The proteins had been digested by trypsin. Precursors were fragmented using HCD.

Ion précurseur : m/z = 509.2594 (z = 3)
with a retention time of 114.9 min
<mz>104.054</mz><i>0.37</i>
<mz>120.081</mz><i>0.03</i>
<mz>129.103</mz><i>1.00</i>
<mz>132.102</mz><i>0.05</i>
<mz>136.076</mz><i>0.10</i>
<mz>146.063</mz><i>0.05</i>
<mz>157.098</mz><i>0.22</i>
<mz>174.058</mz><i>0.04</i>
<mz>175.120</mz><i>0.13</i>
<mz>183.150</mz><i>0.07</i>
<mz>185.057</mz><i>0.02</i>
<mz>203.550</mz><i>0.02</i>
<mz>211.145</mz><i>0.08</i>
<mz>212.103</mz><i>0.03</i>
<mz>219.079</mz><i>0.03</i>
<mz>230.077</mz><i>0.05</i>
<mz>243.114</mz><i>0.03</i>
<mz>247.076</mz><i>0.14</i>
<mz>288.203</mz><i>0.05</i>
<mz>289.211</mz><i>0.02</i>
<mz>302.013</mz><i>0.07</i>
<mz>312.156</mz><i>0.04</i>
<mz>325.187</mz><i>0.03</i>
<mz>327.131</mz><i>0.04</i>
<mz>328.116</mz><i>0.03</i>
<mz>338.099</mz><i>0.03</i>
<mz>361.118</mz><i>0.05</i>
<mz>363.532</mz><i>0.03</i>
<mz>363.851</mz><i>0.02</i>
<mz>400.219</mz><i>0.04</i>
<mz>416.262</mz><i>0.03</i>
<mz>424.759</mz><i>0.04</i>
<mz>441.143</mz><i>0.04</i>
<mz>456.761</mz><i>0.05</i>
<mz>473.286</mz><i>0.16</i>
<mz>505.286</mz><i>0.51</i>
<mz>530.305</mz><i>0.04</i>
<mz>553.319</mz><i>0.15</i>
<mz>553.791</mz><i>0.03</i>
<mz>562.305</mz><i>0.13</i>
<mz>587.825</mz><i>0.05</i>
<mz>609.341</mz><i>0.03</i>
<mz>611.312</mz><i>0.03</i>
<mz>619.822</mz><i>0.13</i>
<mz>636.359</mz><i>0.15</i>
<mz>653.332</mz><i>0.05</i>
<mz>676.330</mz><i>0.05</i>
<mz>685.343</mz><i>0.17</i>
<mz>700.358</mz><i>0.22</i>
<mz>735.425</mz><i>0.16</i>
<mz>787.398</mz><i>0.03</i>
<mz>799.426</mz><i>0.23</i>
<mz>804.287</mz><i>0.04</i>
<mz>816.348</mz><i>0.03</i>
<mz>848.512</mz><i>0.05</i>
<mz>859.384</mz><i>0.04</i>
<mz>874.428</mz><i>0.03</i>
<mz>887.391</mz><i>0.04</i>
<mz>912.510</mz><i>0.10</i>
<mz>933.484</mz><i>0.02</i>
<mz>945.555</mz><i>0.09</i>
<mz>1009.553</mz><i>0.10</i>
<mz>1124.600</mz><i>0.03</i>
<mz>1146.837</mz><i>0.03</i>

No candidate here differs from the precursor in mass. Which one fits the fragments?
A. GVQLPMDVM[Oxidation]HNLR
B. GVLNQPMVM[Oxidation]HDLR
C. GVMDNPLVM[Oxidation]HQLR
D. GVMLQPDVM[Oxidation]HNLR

Best fit: C
Matched b and y ion counts: 5 for A, 6 for B, 16 for C and 6 for D.

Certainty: confident, 99%
Assigned peaks: imm. M at 104.054, a2 at 129.103, b2 at 157.098, y1 at 175.120, int. PL-CO at 183.150, int. PL at 211.145, int. NP at 212.103, int. MD-CO at 219.079, int. DN at 230.077, int. MD at 247.076, y2 at 288.203, int. NPL at 325.187, int. DNP at 327.131, int. MDN at 361.118, y6 2+ at 400.219, y3 at 416.262, y7-CH4SO 2+ at 424.759, y7 2+ at 456.761, y8-CH4SO 2+ at 473.286, y8 2+ at 505.286, y9-CH4SO 2+ at 530.305, y4 at 553.319, y9-NH3 2+ at 553.791, y9 2+ at 562.305, y10-CH4SO 2+ at 587.825, y10-NH3 2+ at 611.312, y10 2+ at 619.822, y5-CH4SO at 636.359, b12 2+ at 676.330, y11 2+ at 685.343, y5 at 700.358, y6-CH4SO at 735.425, y6 at 799.426, y7-CH4SO at 848.512, y7 at 912.510, y8 at 1009.553